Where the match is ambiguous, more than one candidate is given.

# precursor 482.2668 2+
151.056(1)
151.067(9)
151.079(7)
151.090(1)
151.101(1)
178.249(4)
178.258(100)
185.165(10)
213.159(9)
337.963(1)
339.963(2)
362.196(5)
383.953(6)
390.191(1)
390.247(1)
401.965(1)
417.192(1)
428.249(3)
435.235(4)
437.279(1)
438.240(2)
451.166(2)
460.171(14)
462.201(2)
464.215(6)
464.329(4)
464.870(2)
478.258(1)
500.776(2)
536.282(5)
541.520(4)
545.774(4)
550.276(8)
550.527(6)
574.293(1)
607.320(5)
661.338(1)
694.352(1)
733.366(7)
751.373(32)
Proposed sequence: LVGSATPRY
ID confidence: confident, 99%
PTMs: none; Formula: C43H70N12O13; Calculated mass: 962.5185 Da; Matched intensity: 28%; From protein: Amine oxidase [copper-containing] 3 (AOC3, Q16853); Location: 578-586
Fragment annotation: a2 185.165; b2 213.159; b5 428.249; y3 435.235; y4 536.282; y5 607.320; y6 694.352; y7-H2O 733.366; y7 751.373

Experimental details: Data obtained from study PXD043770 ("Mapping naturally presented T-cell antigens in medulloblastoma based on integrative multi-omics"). This one is from Homo sapiens. Sample details: material: brain tumor tissue; clinical group: medulloblastoma; extract: HLA class I immunoprecipitation (W6/32). No enzymatic digestion preceded the measurement of these peptides. The mass spectrometer used was Orbitrap Fusion Lumos, with CID as the fragmentation method.